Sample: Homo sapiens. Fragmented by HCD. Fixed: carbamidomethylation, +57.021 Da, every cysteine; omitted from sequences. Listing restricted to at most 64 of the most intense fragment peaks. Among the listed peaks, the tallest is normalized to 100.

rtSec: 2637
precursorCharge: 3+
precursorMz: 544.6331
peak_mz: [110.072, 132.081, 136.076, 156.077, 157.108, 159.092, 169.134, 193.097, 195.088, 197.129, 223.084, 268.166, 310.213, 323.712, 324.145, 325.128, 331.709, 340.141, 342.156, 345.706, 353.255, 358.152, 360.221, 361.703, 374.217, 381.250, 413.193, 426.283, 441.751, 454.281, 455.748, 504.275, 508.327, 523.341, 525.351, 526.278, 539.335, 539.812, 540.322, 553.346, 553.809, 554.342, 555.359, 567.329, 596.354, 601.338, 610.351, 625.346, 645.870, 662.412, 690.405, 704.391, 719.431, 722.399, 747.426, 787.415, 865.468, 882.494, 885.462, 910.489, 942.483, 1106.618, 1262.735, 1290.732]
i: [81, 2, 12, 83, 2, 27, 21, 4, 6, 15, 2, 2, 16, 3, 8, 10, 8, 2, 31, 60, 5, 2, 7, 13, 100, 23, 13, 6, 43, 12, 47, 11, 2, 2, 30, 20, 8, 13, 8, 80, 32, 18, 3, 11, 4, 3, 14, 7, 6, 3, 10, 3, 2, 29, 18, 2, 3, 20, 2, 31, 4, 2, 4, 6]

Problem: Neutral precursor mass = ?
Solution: Result 1630.877 Da; calc: (m/z − 1.00728) × 3.

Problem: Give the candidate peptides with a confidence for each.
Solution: RPSLVHGYPVLAWH
Confidence in the match: 0.99

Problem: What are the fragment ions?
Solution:
- imm H, 110.072
- imm Y, 136.076
- y1, 156.077
- imm W, 159.092
- PV-28 internal, 169.134
- HG internal, 195.088
- PV internal, 197.129
- PVL internal, 310.213
- y2-18, 324.145
- y2, 342.156
- b6^2, 345.706
- HGY internal, 358.152
- y6^2, 361.703
- b7^2, 374.217
- PVLA internal, 381.250
- y3, 413.193
- a4, 426.283
- b4, 454.281
- b8^2, 455.748
- b9^2, 504.275
- a5, 525.351
- y4, 526.278
- b5, 553.346
- b10^2, 553.809
- PVLAW internal, 567.329
- b11^2, 610.351
- y5, 625.346
- b12^2, 645.870
- a6, 662.412
- b6, 690.405
- a7, 719.431
- y6, 722.399
- b7, 747.426
- a8, 882.494
- y7, 885.462
- b8, 910.489
- y8, 942.483
- b10, 1106.618
- a12, 1262.735
- b12, 1290.732